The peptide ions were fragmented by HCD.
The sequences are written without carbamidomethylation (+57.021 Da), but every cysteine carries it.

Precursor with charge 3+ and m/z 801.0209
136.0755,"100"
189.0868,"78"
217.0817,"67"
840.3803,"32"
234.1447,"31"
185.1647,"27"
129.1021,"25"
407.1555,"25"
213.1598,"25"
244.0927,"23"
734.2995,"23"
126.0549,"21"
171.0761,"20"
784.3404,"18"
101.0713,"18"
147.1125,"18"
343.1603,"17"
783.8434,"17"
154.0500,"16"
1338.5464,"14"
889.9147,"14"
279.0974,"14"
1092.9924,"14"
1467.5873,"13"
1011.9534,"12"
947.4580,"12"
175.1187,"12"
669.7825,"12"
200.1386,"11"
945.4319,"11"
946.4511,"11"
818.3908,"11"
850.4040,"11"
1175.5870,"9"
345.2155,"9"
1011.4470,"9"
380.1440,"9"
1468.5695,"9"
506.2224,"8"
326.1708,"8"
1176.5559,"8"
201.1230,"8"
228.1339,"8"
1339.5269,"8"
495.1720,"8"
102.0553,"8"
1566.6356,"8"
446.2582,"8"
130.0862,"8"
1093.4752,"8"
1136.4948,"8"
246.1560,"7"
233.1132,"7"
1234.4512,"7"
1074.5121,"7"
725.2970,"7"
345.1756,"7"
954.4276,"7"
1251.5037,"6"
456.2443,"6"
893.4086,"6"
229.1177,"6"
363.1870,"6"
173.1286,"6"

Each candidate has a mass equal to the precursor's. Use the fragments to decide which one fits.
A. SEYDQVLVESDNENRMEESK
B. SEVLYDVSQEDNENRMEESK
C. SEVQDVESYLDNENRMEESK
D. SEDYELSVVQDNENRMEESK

Best fit: A
The b and y ions that match come to 17 for A, 8 for B, 8 for C and 9 for D.

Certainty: 0.99
Annotated peaks: 101.07: immonium Q, 102.06: immonium E, 129.10: y1-18, 130.09: y1-17, 136.08: immonium Y, 147.11: y1, 185.16: VL-28 internal, 189.09: a2, 200.14: QV-28 internal, 201.12: VE-28 internal, 213.16: VL internal, 217.08: b2, 228.13: QV internal, 229.12: VE internal, 234.14: y2, 244.09: DQ internal, 279.10: YD internal, 343.16: DQV internal, 345.18: y3-18, 363.19: y3, 380.14: b3, 407.16: YDQ internal, 456.24: DQVL internal, 495.17: b4, 506.22: YDQV internal, 669.78: y11^2, 725.30: y12-18^2, 734.30: y12^2, 783.84: y13^2, 784.34: y13^2 isotope, 840.38: y14^2, 889.91: y15^2, 893.41: y7, 945.43: y16-17^2, 1011.45: y17^2, 1011.95: y17^2 isotope, 1092.99: y18^2, 1136.49: y9, 1338.55: y11, 1467.59: y12